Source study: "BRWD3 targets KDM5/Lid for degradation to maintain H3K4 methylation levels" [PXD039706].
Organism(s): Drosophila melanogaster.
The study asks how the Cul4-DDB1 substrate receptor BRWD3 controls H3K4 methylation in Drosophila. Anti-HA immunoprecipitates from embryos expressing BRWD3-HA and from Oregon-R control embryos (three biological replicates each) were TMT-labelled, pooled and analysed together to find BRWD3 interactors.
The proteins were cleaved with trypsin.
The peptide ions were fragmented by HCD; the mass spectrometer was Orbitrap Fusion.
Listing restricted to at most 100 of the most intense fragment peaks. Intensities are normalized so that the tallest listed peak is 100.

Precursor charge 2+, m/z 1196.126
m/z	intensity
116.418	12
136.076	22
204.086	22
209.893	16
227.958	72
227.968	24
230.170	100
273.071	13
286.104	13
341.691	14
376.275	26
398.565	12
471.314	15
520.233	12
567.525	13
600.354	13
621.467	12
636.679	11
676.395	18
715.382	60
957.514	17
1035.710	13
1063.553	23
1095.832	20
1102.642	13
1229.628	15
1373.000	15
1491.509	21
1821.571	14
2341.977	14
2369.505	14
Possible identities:
#1 (tmt)-GLAEDIENGTVC(cam)INWNK(tmt) (high)
Mods: a TMT 6/10/11-plex tag on the N-terminus, carbamidomethylation on C12 and a TMT 6/10/11-plex tag on K17
Elemental formula: C98[13C]8H169N25[15N]2O33S
Monoisotopic mass: 2390.2306 Da
Cleavages seen: 8 of 16
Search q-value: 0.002
Organism: Drosophila melanogaster
Measured neutral mass: 2390.237 Da
Residues whose order the peaks leave open: G1-A3, I6-E7, N8-T10, C12-N14, W15-N16
Fragment annotation: 230.170: tag ion, 376.275: y1, 471.314: b3, 600.354: b4, 676.395: y3, 715.382: b5, 957.514: b7, 1063.553: y6, 1229.628: b10